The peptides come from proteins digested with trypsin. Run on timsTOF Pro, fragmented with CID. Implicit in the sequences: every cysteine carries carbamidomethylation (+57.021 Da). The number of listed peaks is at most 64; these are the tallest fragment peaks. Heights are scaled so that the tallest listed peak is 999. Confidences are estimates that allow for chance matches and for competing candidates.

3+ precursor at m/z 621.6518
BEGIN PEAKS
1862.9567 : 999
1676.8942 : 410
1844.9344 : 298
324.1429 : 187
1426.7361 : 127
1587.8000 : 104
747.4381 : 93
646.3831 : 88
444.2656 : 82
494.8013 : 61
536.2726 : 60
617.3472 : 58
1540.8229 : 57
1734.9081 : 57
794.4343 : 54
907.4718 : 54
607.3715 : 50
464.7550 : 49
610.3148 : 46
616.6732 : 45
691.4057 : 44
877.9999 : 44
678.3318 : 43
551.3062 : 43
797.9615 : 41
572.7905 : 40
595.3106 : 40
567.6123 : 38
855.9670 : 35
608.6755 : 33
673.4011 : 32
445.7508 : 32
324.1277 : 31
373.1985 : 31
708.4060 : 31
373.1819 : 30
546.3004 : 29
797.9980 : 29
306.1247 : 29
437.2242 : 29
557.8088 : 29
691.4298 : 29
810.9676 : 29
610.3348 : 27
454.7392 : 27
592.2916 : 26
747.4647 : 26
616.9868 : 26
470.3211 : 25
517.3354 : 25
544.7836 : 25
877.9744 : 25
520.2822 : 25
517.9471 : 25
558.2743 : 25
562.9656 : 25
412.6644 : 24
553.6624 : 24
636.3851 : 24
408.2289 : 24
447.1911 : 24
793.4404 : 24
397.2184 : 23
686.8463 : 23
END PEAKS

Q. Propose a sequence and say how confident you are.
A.
1. ADHLLKDYCTEKLEK	99%

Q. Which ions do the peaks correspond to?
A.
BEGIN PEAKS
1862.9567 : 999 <precursor>
1676.8942 : 410 <y13>
1844.9344 : 298 <n/a>
324.1429 : 187 <n/a>
1426.7361 : 127 <y11>
1587.8000 : 104 <b13>
747.4381 : 93 <y6>
646.3831 : 88 <y5>
444.2656 : 82 <n/a>
494.8013 : 61 <n/a>
536.2726 : 60 <n/a>
617.3472 : 58 <n/a>
1540.8229 : 57 <n/a>
1734.9081 : 57 <n/a>
794.4343 : 54 <n/a>
907.4718 : 54 <y7>
607.3715 : 50 <n/a>
464.7550 : 49 <n/a>
610.3148 : 46 <n/a>
616.6732 : 45 <n/a>
691.4057 : 44 <n/a>
877.9999 : 44 <n/a>
678.3318 : 43 <n/a>
551.3062 : 43 <n/a>
797.9615 : 41 <n/a>
572.7905 : 40 <n/a>
595.3106 : 40 <n/a>
567.6123 : 38 <n/a>
855.9670 : 35 <n/a>
608.6755 : 33 <n/a>
673.4011 : 32 <n/a>
445.7508 : 32 <n/a>
324.1277 : 31 <b3>
373.1985 : 31 <n/a>
708.4060 : 31 <n/a>
373.1819 : 30 <n/a>
546.3004 : 29 <n/a>
797.9980 : 29 <n/a>
306.1247 : 29 <b3-H2O>
437.2242 : 29 <b4>
557.8088 : 29 <n/a>
691.4298 : 29 <n/a>
810.9676 : 29 <n/a>
610.3348 : 27 <n/a>
454.7392 : 27 <n/a>
592.2916 : 26 <n/a>
747.4647 : 26 <n/a>
616.9868 : 26 <n/a>
470.3211 : 25 <n/a>
517.3354 : 25 <y4>
544.7836 : 25 <n/a>
877.9744 : 25 <n/a>
520.2822 : 25 <internal LKDY>
517.9471 : 25 <n/a>
558.2743 : 25 <n/a>
562.9656 : 25 <n/a>
412.6644 : 24 <n/a>
553.6624 : 24 <n/a>
636.3851 : 24 <n/a>
408.2289 : 24 <n/a>
447.1911 : 24 <n/a>
793.4404 : 24 <b7>
397.2184 : 23 <b7 2+>
686.8463 : 23 <n/a>
END PEAKS

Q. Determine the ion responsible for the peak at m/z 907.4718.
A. For m/z 907.4718, the assignment is y7: the last 7 residues (CTEKLEK), charge 1+.